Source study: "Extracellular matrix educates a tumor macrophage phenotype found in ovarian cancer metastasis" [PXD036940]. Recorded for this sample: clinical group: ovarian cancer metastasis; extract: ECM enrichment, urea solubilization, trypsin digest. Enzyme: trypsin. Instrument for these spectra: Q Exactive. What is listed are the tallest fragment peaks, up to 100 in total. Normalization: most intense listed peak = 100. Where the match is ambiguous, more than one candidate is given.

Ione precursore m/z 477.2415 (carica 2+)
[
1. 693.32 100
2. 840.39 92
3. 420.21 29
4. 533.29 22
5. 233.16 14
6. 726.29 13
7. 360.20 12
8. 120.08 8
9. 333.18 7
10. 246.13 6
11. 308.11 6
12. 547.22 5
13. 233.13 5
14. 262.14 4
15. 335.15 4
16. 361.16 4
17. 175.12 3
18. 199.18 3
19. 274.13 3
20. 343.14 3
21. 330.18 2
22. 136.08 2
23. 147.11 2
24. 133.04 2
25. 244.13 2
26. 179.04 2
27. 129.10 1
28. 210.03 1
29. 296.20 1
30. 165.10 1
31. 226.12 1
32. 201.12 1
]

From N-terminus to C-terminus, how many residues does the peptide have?
Length: 8 residues.

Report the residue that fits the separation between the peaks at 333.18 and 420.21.
The spacing of 87.03 matches serine (S), whose residue mass is 87.03.

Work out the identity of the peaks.
120.08 = Imm-F | 129.10 = y1-H2O | 133.04 = Imm-C(cam) | 147.11 = y1 | 201.12 = internal LS | 233.16 = a2 | 244.13 = y2-H2O | 262.14 = y2 | 308.11 = internal FC(cam) | 333.18 = y3 | 343.14 = internal C(cam)LS-H2O | 361.16 = internal C(cam)LS | 420.21 = y4 | 533.29 = y5 | 693.32 = y6 | 840.39 = y7

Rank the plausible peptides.
IFC(cam)LSADK
How sure: near certain, 99%